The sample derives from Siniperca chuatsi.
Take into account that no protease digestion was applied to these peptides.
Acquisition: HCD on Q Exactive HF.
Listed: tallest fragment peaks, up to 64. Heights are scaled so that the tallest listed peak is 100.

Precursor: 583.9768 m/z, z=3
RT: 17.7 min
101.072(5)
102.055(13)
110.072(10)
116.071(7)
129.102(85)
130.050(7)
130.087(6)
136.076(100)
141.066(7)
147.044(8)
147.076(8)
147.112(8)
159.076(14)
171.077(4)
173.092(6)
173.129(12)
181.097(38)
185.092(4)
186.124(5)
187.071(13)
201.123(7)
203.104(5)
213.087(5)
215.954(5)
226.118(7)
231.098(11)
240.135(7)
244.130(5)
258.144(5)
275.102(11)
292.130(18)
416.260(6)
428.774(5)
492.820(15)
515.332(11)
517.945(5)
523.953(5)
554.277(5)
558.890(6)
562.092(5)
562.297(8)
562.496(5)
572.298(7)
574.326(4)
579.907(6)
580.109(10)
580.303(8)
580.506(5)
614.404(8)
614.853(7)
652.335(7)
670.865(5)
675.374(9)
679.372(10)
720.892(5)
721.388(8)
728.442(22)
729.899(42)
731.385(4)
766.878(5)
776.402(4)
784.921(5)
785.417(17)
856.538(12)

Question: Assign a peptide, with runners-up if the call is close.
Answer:
* YQTEEDKKNVVRLQ - 0.99

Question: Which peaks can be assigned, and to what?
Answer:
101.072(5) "imm(Q)"
102.055(13) "imm(E)"
110.072(10) "unassigned"
116.071(7) "unassigned"
129.102(85) "unassigned"
130.050(7) "y1-NH3+"
130.087(6) "unassigned"
136.076(100) "imm(Y)"
141.066(7) "unassigned"
147.044(8) "unassigned"
147.076(8) "y1+"
147.112(8) "unassigned"
159.076(14) "unassigned"
171.077(4) "unassigned"
173.092(6) "unassigned"
173.129(12) "unassigned"
181.097(38) "unassigned"
185.092(4) "unassigned"
186.124(5) "unassigned"
187.071(13) "unassigned"
201.123(7) "unassigned"
203.104(5) "TE-CO internal"
213.087(5) "TE-H2O internal"
215.954(5) "unassigned"
226.118(7) "unassigned"
231.098(11) "TE internal"
240.135(7) "unassigned"
244.130(5) "DK internal"
258.144(5) "unassigned"
275.102(11) "b2-NH3+"
292.130(18) "b2+"
416.260(6) "y3+"
428.774(5) "y7++"
492.820(15) "y8++"
515.332(11) "y4+"
517.945(5) "unassigned"
523.953(5) "unassigned"
554.277(5) "unassigned"
558.890(6) "unassigned"
562.092(5) "unassigned"
562.297(8) "unassigned"
562.496(5) "unassigned"
572.298(7) "unassigned"
574.326(4) "unassigned"
579.907(6) "unassigned"
580.109(10) "unassigned"
580.303(8) "unassigned"
580.506(5) "unassigned"
614.404(8) "y5+"
614.853(7) "y10++"
652.335(7) "unassigned"
670.865(5) "y11-NH3++"
675.374(9) "unassigned"
679.372(10) "y11++"
720.892(5) "y12-H2O++"
721.388(8) "y12-NH3++"
728.442(22) "y6+"
729.899(42) "y12++"
731.385(4) "unassigned"
766.878(5) "unassigned"
776.402(4) "unassigned"
784.921(5) "y13-H2O++"
785.417(17) "y13-NH3++"
856.538(12) "y7+"

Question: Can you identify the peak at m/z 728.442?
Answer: The ion y6+ gives the peak at m/z 728.442; it corresponds to the last 6 residues (NVVRLQ), charge 1+.

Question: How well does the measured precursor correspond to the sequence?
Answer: With a calculated m/z of 583.9758, the error comes to +1.6 ppm.